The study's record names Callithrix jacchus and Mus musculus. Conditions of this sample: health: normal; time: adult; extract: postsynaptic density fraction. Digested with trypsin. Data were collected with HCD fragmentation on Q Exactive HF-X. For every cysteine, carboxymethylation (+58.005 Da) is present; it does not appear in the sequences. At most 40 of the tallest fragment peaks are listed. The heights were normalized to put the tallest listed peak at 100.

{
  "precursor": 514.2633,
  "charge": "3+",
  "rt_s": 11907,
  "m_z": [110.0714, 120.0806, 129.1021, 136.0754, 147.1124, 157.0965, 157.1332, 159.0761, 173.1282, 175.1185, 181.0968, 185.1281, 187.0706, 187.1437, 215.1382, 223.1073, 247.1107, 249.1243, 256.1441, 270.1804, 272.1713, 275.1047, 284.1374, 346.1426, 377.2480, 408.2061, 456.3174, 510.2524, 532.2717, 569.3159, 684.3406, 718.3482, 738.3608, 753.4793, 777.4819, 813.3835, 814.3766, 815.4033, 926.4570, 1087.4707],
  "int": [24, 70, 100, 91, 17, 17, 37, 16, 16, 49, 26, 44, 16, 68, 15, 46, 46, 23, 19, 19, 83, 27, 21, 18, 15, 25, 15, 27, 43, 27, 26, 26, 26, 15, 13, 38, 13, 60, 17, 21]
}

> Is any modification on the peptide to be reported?
The answer is no.

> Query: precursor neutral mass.
Neutral mass: 1539.768 Da; formula: (m/z − 1.00728) × 3.

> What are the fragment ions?
175.12 y1 +R, 569.32 y5, 684.34 y6 +D, 813.38 y7 +E, 1087.47 y9 +CI, 157.10 b2 +GV, 270.18 b3 +I, 129.10 a2, 346.14 internal-ALC, 110.07 immonium H

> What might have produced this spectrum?
GVIALCIEDGSIHR
Probability: 99%

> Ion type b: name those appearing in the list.
b2 and b3.

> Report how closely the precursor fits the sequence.
We calculate m/z 514.2645, so the error is -2.2 ppm.